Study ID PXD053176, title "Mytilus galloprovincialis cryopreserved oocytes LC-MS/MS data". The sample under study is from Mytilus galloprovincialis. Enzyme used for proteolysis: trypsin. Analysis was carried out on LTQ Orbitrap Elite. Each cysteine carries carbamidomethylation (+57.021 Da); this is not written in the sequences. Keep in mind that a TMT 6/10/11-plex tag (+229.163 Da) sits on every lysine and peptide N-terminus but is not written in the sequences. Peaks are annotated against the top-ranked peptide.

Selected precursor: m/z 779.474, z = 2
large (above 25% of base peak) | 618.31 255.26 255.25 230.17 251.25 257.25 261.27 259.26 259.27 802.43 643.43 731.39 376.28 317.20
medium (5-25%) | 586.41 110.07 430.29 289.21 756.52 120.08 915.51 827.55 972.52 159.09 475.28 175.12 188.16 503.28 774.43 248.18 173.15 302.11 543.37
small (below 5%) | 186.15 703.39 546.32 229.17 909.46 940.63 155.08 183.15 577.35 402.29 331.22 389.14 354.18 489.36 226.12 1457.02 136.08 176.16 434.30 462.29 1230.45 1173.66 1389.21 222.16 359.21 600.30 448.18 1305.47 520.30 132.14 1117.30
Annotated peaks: 376.28 is y1, 489.36 is y2, 586.41 is y3, 643.43 is y4, 756.52 is y5, 827.55 is y6, 940.63 is y7, 317.20 is b1, 503.28 is b2, 618.31 is b3, 731.39 is b4, 802.43 is b5, 915.51 is b6, 600.30 is b3-H2O, 289.21 is a1, 475.28 is a2, 703.39 is a4, 159.09 is imm W, 230.17 is whole tag
Proposed sequence: SWDIALGPIK
Match confidence: 0.99
Alternatives: none
Mods: only the fixed ones | Elemental formula: C68[13C]8H122N14[15N]2O18 | Calculated mass: 1556.9332 Da | Backbone bonds with an ion: 9 of 9 | Protein match: ER membrane protein complex subunit 4 (MGAL_10B035208, A0A8B6EDA1) | Position in protein: 64-73 | Neutral mass: 1556.933 Da | Order not shown by the fragments: none